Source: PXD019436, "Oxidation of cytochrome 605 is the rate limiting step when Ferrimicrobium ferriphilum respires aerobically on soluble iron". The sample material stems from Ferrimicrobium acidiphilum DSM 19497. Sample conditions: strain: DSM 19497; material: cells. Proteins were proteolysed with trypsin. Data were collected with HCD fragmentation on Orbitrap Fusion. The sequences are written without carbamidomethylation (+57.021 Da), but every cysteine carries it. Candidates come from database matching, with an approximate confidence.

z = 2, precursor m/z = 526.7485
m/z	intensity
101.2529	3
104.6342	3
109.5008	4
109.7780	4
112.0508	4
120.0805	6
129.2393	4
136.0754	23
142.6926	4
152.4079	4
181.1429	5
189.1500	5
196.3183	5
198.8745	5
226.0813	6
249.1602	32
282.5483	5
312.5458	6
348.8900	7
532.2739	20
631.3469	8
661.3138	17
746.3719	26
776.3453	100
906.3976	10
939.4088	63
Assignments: 532.2739 is y(4)+ | 661.3138 is y(5)+ +E | 776.3453 is y(6)+ +D | 939.4088 is y(7)+ +Y | 249.1602 is a(2)+ | 136.0754 is immonium Y
Candidate sequences: {"IYDEIRDE": 0.99}
Modifications: none | Elemental formula: C45H69N11O18 | Precursor error: +0.2 ppm | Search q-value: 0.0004 | Source protein: Uncharacterized protein (FEAC_07730, A0A0D8FWN4) | Species: Ferrimicrobium acidiphilum | Precursor neutral mass: 1051.482 Da | Termini: one end was not made by the enzyme